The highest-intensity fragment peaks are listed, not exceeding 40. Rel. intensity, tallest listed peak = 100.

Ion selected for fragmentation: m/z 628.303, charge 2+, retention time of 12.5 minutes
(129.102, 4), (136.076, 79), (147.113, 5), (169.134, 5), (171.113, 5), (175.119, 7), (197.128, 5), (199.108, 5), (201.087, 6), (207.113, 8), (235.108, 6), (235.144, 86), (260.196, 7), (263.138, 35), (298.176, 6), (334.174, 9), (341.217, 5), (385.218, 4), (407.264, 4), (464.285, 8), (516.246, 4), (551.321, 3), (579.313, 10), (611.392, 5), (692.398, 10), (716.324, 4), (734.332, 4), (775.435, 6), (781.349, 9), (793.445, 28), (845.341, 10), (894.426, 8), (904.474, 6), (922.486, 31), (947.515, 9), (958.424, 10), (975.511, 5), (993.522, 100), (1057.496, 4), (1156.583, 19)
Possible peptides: {"TPVLM[Oxidation]NFMMR": "55%", "TPVLMNFM[Oxidation]MR": "20%", "TPVLMNFMM[Oxidation]R": "15%"}
The doubt is over which residue is modified.
What each peak is (top candidate):
(129.102, 4) (unassigned), (136.076, 79) (unassigned), (147.113, 5) (unassigned), (169.134, 5) (unassigned), (171.113, 5) (a2), (175.119, 7) (y1), (197.128, 5) (unassigned), (199.108, 5) (b2), (201.087, 6) (unassigned), (207.113, 8) (unassigned), (235.108, 6) (unassigned), (235.144, 86) (unassigned), (260.196, 7) (unassigned), (263.138, 35) (unassigned), (298.176, 6) (b3), (334.174, 9) (unassigned), (341.217, 5) (unassigned), (385.218, 4) (unassigned), (407.264, 4) (unassigned), (464.285, 8) (unassigned), (516.246, 4) (unassigned), (551.321, 3) (unassigned), (579.313, 10) (unassigned), (611.392, 5) (unassigned), (692.398, 10) (unassigned), (716.324, 4) (unassigned), (734.332, 4) (unassigned), (775.435, 6) (unassigned), (781.349, 9) (y6-CH4SO), (793.445, 28) (unassigned), (845.341, 10) (y6), (894.426, 8) (y7-CH4SO), (904.474, 6) (unassigned), (922.486, 31) (unassigned), (947.515, 9) (unassigned), (958.424, 10) (y7), (975.511, 5) (unassigned), (993.522, 100) (unassigned), (1057.496, 4) (y8), (1156.583, 19) (unassigned)

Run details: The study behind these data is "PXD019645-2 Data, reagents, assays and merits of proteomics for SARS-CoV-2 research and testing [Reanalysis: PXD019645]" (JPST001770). The protease used was trypsin. What were the spectra measured on? Orbitrap Fusion Lumos.